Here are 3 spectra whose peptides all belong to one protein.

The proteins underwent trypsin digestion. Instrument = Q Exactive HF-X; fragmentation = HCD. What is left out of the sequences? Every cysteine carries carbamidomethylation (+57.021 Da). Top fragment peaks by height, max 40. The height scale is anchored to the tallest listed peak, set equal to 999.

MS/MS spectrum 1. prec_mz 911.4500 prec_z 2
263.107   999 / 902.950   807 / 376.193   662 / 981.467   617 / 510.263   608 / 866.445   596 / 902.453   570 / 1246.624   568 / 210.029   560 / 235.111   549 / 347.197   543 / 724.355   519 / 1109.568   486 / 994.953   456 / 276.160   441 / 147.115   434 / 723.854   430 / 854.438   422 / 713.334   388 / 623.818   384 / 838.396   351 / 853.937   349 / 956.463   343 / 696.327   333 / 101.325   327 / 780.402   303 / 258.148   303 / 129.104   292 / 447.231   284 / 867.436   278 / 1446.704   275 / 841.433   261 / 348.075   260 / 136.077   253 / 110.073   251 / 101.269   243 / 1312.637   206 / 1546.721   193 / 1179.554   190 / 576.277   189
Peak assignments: y1 (147.115); y2 (276.160); y3 (347.197); y4 (510.263); y6 (696.327); y8 (866.445); y9 (981.467); y10 (1109.568); y11 (1246.624); y11 2+ (623.818); y13 (1446.704); y13 2+ (723.854); y14 2+ (780.402); y15 2+ (853.937); b2 (263.107); b3 (376.193); b4 (447.231); b5 (576.277); b6 (713.334); b7 (841.433); b8 (956.463); b12 (1312.637); b15 2+ (838.396); y1-H2O (129.104); y2-H2O (258.148); a2 (235.111); precursor-H2O 2+ (902.453); immonium H (110.073); immonium Y (136.077); y13 2+ isotope (724.355); y15 2+ isotope (854.438); precursor-H2O 2+ isotope (902.950)
Putative peptide: DFIAEHKDGLGEYAEK
How sure: 99%

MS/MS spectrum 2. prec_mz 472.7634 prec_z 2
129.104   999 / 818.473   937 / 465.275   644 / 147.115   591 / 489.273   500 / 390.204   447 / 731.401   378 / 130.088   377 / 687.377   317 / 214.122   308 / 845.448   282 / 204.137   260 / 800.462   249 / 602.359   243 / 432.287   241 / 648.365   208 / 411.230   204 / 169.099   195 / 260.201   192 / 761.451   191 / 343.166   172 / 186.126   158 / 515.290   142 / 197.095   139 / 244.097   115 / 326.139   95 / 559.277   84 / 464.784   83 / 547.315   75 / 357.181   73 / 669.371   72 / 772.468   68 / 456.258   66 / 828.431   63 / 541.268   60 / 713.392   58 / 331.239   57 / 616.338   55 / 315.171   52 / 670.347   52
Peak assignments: y1 (147.115); y2 (204.137); y4 (390.204); y5 (489.273); y6 (602.359); y7 (731.401); y8 (845.448); b2 (214.122); b3 (343.166); y1-H2O (129.104); y1-NH3 (130.088); y7-H2O (713.392); b2-NH3 (197.095); b3-NH3 (326.139); a2 (186.126); a3 (315.171); internal-NE (244.097); internal-NEL (357.181)
Putative peptide: VNELVGEGK
How sure: 99%

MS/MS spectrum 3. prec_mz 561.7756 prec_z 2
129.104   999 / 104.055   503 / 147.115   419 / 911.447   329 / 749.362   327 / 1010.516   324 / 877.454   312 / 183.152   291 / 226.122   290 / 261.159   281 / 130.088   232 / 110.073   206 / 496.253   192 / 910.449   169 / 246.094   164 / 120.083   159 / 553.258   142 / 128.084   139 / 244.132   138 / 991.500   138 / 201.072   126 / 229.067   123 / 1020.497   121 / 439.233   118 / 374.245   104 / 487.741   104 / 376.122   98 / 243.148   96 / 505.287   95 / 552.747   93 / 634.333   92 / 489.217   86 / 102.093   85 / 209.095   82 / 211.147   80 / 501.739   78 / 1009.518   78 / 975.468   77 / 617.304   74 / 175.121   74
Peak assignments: y1 (147.115); y2 (261.159); y3 (374.245); y4 (505.287); y5 (634.333); y6 (749.362); y7 (877.454); y7 2+ (439.233); y8 (991.500); y8 2+ (496.253); b2 (246.094); b4 (489.217); y1-H2O (129.104); y1-NH3 (130.088); y2-H2O (243.148); y2-NH3 (244.132); y5-NH3 (617.304); y8-NH3 2+ (487.741); b2-NH3 (229.067); precursor-NH3 2+ (553.258); internal-DEM (376.122); immonium M (104.055)
Putative peptide: MNKDEMLNK
How sure: 99%

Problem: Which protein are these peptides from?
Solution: Isoleucyl-tRNA synthetase (BTBSAS_30070, A0A291KEF0, Brochothrix thermosphacta).

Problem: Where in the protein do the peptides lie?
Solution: MNKDEMLNK (1-9), VNELVGEGK (10-18), DFIAEHKDGLGEYAEK (24-39).

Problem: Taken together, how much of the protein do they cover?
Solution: Of 62 residues, they cover 34 (55%).